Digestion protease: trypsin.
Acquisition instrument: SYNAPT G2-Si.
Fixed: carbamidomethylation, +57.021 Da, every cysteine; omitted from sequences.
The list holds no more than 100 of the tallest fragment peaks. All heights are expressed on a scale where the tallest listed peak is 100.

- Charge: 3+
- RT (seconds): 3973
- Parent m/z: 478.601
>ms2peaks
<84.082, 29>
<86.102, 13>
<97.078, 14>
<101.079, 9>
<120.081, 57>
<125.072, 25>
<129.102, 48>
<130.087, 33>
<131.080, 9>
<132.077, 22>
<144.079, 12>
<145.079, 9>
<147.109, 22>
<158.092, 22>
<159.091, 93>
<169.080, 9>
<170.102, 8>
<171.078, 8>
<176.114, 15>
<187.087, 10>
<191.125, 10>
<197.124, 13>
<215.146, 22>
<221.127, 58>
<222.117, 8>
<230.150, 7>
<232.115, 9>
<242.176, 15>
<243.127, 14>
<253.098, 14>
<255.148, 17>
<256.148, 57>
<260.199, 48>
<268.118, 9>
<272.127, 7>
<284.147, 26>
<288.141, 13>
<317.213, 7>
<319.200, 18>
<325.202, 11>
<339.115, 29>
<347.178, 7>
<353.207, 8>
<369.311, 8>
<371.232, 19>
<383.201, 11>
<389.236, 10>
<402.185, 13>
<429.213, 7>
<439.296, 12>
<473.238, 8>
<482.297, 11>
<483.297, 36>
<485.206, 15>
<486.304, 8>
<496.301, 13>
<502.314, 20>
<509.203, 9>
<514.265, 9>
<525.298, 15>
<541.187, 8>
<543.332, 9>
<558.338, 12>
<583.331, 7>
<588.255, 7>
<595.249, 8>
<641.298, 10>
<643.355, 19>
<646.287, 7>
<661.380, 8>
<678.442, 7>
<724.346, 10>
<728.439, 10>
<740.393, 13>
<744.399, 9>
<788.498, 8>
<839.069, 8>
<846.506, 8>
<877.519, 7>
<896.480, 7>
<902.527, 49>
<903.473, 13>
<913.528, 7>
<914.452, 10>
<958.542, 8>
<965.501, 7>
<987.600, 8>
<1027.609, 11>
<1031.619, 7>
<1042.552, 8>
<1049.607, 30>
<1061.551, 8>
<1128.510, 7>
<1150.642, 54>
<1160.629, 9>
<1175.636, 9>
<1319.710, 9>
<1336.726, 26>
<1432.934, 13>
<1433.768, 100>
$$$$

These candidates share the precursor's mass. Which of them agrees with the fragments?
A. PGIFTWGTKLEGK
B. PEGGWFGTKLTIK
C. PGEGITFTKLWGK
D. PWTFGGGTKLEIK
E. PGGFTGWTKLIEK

Pick D, PWTFGGGTKLEIK.

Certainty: 99%
Peak labels:
  84.082 immonium K-NH3
  120.081 immonium F
  129.102 y1-H2O
  130.087 y1-NH3
  159.091 immonium W
  256.148 a2
  260.199 y2
  371.232 y3-H2O
  389.236 y3
  502.314 y4
  514.265 b10-H2O++
  525.298 y10++
  646.287 b6
  788.498 y7
  902.527 y9
  914.452 b9-H2O
  1049.607 y10
  1150.642 y11
  1319.710 y12-NH3
  1336.726 y12
  1433.768 parent